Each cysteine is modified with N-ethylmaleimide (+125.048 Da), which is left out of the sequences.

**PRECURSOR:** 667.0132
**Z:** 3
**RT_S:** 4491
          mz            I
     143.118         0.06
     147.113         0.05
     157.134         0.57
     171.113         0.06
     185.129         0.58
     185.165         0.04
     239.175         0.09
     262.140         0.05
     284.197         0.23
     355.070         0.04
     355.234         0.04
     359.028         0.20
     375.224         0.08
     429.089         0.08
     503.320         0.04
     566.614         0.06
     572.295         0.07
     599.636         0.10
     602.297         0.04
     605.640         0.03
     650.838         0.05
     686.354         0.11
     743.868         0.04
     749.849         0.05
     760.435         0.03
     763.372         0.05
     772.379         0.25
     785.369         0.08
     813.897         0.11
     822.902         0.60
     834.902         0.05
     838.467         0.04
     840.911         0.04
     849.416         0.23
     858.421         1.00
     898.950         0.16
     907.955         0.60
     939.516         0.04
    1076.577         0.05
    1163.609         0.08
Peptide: ALVATGDAHSHTSFTKLDK
Match confidence: near certain, 99%
Competing matches: n/a
PTMs: none
Calculated monoisotopic mass: 1998.0171 Da
Intensity explained: 84%
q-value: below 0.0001
Protein: Tripeptidyl-peptidase 2 (TppII, Q9V6K1)
Position in protein: 980-998
Organism: Drosophila melanogaster
Order taken from the database: A1-L2, S13-T15
Peak identities: 858.421 -> y16²⁺ | 822.902 -> y15²⁺ | 907.955 -> y17²⁺ | 185.129 -> b2 | 157.134 -> a2 | 772.379 -> y14²⁺ | 284.197 -> b3 | 849.416 -> y16-H2O²⁺ | 898.950 -> y17-H2O²⁺ | 686.354 -> y12²⁺ | 813.897 -> y15-H2O²⁺ | 1163.609 -> y10 | 375.224 -> y3 | 171.113 -> int VA | 143.118 -> int VA-CO | 1076.577 -> y9 | 763.372 -> y14-H2O²⁺ | 262.140 -> y2 | 650.838 -> y11²⁺ | 147.113 -> y1 | 939.516 -> y8 | 355.234 -> b4 | 838.467 -> y7 | 503.320 -> y4 | 743.868 -> y13²⁺ | 605.640 -> y17³⁺

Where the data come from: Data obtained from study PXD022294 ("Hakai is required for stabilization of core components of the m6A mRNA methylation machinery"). In terms of species, the sample is from Drosophila melanogaster. The sample: strain: S2R+; material: cells; genotype: control knockdown (lacZ dsRNA). The proteins were cleaved with trypsin. The fragmentation method was HCD, and the measurements were made on Q Exactive Plus.